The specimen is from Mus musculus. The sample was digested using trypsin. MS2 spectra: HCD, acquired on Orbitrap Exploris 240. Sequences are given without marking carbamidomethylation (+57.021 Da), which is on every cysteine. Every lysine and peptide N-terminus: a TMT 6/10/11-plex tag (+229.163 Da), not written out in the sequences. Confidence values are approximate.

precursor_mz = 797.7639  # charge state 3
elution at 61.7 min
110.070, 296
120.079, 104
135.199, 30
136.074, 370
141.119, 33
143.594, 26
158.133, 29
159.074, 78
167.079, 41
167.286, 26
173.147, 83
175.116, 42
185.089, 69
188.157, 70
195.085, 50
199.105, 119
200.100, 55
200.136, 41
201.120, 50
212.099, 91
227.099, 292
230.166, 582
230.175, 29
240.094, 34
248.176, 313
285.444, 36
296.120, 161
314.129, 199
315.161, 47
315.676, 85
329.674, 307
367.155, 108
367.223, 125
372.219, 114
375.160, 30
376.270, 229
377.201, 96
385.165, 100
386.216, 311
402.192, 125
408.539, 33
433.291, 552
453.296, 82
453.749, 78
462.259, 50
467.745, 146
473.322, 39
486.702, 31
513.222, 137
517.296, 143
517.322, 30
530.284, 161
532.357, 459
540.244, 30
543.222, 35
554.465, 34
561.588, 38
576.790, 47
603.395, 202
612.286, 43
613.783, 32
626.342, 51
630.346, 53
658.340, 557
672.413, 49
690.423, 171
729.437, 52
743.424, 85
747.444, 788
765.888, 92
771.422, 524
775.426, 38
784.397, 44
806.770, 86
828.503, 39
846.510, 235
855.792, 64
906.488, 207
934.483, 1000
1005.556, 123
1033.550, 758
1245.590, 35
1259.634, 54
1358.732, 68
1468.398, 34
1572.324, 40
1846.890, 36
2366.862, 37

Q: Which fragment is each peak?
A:
| m/z | ion |
|---|---|
| 934.483 | b5 |
| 747.444 | y6 |
| 1033.550 | b6 |
| 230.166 | intact tag |
| 658.340 | b3 |
| 433.291 | y2 |
| 771.422 | b4 |
| 532.357 | y3 |
| 136.074 | imm(Y) |
| 386.216 | b4^2+ |
| 329.674 | b3^2+ |
| 110.070 | imm(H) |
| 227.099 | int(PE) |
| 846.510 | y7 |
| 376.270 | y1 |
| 906.488 | a5 |
| 603.395 | y4 |
| 314.129 | int(PES) |
| 690.423 | y5 |
| 530.284 | b2 |
| 296.120 | int(PES-H2O) |
| 467.745 | b5^2+ |
| 513.222 | int(PESAQ) |
| 367.223 | b1 |
| 1005.556 | a6 |
| 199.105 | int(PE-CO) |
| 385.165 | int(PESA) |
| 743.424 | a4 |
| 159.074 | int(SA) |
| 1358.732 | y12 |
| 200.100 | int(AQ) |
| 1259.634 | b8 |
| 630.346 | a3 |
| 729.437 | y6-H2O |
| 672.413 | y5-H2O |
| 315.161 | int(VGSA) |
| 612.286 | int(PESAQV) |
| 828.503 | y7-H2O |

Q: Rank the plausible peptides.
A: HYQLYVPESAQVGSAVGK
P(correct): 99%